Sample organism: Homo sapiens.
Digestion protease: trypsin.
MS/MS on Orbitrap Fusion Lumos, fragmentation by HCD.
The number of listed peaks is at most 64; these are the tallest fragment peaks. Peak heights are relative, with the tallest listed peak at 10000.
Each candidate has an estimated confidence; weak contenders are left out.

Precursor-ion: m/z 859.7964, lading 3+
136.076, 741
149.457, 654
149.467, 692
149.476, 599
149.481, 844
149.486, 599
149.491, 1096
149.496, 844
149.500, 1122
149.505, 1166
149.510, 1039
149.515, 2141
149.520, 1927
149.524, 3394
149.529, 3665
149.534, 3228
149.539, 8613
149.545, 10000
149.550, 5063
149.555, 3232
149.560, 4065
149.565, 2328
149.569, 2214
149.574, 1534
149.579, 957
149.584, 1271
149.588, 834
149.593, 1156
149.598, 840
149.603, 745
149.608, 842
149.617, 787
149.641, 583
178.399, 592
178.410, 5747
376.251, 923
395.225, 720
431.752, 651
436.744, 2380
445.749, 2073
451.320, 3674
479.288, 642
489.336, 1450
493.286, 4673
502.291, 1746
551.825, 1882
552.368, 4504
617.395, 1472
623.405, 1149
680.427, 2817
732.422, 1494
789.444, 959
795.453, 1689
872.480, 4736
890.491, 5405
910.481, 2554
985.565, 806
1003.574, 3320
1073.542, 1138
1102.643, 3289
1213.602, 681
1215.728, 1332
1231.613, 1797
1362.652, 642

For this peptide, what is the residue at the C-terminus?
Lysine, written K.

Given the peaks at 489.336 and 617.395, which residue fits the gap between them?
The distance between the peaks is 128.059, which fits the residue mass of glutamine (Q), 128.059.

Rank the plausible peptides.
{"(+304.21)-AIQDGTIVLMGTYDDGATK(+304.21)": 0.99}

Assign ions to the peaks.
136.076 [Imm-Y]; 376.251 [b1]; 451.320 [y1]; 489.336 [b2]; 552.368 [y2]; 617.395 [b3]; 623.405 [y3]; 680.427 [y4]; 732.422 [b4]; 789.444 [b5]; 795.453 [y5]; 872.480 [b6-18]; 890.491 [b6]; 910.481 [y6]; 985.565 [b7-18]; 1003.574 [b7]; 1073.542 [y7]; 1102.643 [b8]; 1213.602 [y9-18]; 1215.728 [b9]; 1231.613 [y9]; 1362.652 [y10]

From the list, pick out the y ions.
y1, y2, y3, y4, y5, y6, y7, y9 and y10.